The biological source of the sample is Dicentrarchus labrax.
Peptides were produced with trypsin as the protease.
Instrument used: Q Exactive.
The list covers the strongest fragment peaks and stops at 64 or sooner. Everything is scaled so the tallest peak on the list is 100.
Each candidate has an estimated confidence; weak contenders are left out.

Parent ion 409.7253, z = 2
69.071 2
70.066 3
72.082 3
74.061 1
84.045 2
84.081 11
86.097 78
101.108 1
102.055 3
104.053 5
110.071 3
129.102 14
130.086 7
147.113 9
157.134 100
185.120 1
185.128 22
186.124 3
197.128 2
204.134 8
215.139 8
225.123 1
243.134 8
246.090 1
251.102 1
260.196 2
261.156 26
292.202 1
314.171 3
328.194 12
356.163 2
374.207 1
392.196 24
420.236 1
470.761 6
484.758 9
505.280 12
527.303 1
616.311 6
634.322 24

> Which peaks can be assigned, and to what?
mz,ion
147.113,y1 +K
204.134,y2 +G
261.156,y3 +G
392.196,y4 +M
505.280,y5 +I
634.322,y6 +E
374.207,y7²⁺ +I
185.128,b2 +AI
314.171,b3 +E
129.102,y1-H2O
130.086,y1-NH3
186.124,y2-H2O
616.311,y6-H2O
157.134,a2
215.139,int IE-CO
225.123,int IE-H2O
243.134,int IE
246.090,int MGG
84.045,imm. E-H2O
84.081,imm. K-NH3
86.097,imm. L/I
101.108,imm. K
102.055,imm. E
104.053,imm. M

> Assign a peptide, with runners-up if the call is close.
AIEIMGGK, very strong

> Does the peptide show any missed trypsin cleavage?
No site was missed.

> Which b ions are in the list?
b2 and b3.

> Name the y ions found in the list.
y1, y2, y3, y4, y5, y6 and y7.

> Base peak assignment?
m/z 157.134 = a2; the first 2 residues (AI), charge 1+, minus CO.